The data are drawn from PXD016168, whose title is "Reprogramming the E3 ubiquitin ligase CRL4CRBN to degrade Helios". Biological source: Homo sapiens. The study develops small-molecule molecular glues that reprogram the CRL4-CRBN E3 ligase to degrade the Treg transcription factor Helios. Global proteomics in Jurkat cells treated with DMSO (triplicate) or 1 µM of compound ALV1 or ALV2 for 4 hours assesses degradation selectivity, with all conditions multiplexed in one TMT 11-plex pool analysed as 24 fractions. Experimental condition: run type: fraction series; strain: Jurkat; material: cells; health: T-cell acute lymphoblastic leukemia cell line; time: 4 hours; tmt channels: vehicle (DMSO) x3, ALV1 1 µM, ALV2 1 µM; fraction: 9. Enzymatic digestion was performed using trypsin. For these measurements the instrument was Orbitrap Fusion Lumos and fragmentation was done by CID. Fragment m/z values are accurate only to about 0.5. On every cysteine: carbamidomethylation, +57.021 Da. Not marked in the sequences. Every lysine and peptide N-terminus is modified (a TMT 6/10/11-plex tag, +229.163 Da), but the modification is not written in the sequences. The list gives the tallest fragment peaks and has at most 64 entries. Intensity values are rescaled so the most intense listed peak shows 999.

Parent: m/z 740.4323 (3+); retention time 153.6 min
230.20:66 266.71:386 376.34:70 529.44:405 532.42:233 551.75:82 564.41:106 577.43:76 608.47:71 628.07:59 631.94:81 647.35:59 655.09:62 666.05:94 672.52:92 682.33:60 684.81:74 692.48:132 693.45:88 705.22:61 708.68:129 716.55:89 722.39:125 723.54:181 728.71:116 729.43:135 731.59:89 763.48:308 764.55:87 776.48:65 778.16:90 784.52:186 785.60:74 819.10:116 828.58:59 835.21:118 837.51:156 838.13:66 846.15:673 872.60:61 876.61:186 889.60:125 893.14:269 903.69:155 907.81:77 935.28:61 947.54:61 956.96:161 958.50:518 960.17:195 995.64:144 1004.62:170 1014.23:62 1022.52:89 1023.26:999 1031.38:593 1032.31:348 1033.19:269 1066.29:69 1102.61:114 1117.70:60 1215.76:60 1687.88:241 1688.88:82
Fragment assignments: 532.42 y(2) | 266.71 y(2)(2+) | 647.35 y(3) | 776.48 y(4) | 889.60 y(5) | 1102.61 y(7) | 551.75 y(7)(2+) | 1215.76 y(8) | 608.47 y(8)(2+) | 672.52 y(9)(2+) | 729.43 y(10)(2+) | 846.15 y(12)(2+) | 564.41 y(12)(3+) | 903.69 y(13)(2+) | 960.17 y(14)(2+) | 529.44 b(3) | 692.48 b(4) | 763.48 b(5) | 876.61 b(6) | 1004.62 b(7) | 1117.70 b(8) | 666.05 b(10)(2+) | 722.39 b(11)(2+) | 1687.88 b(13) | 1023.26 b(14)(2+) | 872.60 y(5)-17 | 778.16 b(12)-18(2+) | 1014.23 b(14)-18(2+) | 1688.88 b(13) 13C
Call: ALDYALQINVIEDKR
Confidence in the match: 99%
Mods: only the fixed ones
Mass error: +1.1 ppm
Protein match: Arf-GAP with coiled-coil, ANK repeat and PH domain-containing protein 1 (ACAP1, Q15027)
Position in protein: 170-184
Organism: Homo sapiens
Order taken from the database: N9-V10